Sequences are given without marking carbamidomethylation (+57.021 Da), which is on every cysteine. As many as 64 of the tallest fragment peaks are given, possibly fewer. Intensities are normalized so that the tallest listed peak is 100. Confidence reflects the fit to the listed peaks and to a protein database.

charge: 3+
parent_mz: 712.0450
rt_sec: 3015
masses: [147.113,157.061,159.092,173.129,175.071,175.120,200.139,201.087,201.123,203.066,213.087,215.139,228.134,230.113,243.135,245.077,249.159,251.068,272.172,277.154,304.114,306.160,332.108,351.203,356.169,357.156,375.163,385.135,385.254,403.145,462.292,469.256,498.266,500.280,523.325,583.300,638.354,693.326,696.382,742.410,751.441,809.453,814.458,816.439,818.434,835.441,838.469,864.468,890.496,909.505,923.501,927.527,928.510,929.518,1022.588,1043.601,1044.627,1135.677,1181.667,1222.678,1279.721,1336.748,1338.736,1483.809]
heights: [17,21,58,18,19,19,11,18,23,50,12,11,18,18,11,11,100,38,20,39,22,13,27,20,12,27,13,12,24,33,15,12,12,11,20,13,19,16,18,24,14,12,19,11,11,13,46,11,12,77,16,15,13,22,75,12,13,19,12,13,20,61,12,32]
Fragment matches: 147.113 = y1, 523.325 = y4, 638.354 = y5, 751.441 = y6, 838.469 = y7, 909.505 = y8, 1022.588 = y9, 1135.677 = y10, 1279.721 = y12, 1336.748 = y13, 1483.809 = y14, 742.410 = y14^2, 835.441 = y15^2, 277.154 = b2, 249.159 = a2, 173.129 = int(SI-CO), 201.123 = int(SI), 357.156 = int(STW-H2O), 375.163 = int(STW), 159.092 = Imm-W
Potential peptides:
* LYSTWFGGSILASLDTFKK | very strong, 99%
Mods: none | Molecular formula: C102H152N22O28 | Precursor mass error: -0.7 ppm | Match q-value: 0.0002 | Precursor neutral mass: 2133.113 Da | Order taken from the database: L1-Y2, S3-T4, G8-S9, T16-K18

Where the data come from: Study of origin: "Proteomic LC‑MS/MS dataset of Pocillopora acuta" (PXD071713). Source species: Pocillopora acuta. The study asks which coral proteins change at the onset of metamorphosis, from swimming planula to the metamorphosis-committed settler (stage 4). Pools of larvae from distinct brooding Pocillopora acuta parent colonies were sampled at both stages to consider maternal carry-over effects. Conditions of this sample: material: whole larvae (pool of 10); time: stage 4 settler. Proteolysis: trypsin. Which instrument and fragmentation? Q Exactive HF and HCD.